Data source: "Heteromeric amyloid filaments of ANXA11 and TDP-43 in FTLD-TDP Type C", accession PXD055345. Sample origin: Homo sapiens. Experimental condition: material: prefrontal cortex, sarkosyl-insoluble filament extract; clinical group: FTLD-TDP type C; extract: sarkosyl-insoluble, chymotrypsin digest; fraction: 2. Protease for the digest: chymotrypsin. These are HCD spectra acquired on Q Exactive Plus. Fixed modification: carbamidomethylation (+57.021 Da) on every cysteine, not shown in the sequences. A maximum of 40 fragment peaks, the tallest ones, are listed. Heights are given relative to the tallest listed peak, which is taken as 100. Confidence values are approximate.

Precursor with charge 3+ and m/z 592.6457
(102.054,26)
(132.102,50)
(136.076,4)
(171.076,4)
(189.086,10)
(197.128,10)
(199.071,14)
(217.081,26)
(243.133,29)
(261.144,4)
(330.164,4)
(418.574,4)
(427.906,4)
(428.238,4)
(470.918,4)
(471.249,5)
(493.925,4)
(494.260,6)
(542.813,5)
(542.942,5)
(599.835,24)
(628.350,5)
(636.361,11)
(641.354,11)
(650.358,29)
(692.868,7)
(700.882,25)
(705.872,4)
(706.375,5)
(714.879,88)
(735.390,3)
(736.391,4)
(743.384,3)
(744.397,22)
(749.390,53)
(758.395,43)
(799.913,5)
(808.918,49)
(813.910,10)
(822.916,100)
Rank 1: ATTRIRSQIGNTESEL [probable]
PTMs: none
Monoisotopic mass: 1774.9173 Da
Precursor mass error: -1.2 ppm
Explained intensity: 75%
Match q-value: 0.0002
Source protein: Ganglioside-induced differentiation-associated protein 1 (GDAP1, Q8TB36)
Position in protein: 156-171
Taxon: Homo sapiens
Precursor neutral mass: 1774.915 Da
Order not shown by the fragments: A1-G10
Marked peaks: [(102.054, "imm. E"), (132.102, "y1"), (189.086, "int(ES-CO)"), (199.071, "int(ES-H2O)"), (217.081, "int(ES)"), (243.133, "y2-H2O"), (261.144, "y2"), (330.164, "y3-H2O"), (542.813, "b10++"), (599.835, "b11++"), (641.354, "b12-H2O++"), (650.358, "b12++"), (705.872, "b13-H2O++"), (706.375, "b13-H2O++ iso1"), (714.879, "b13++"), (743.384, "y13-NH3++"), (749.390, "b14-H2O++"), (758.395, "b14++"), (813.910, "b15-H2O++"), (822.916, "b15++")]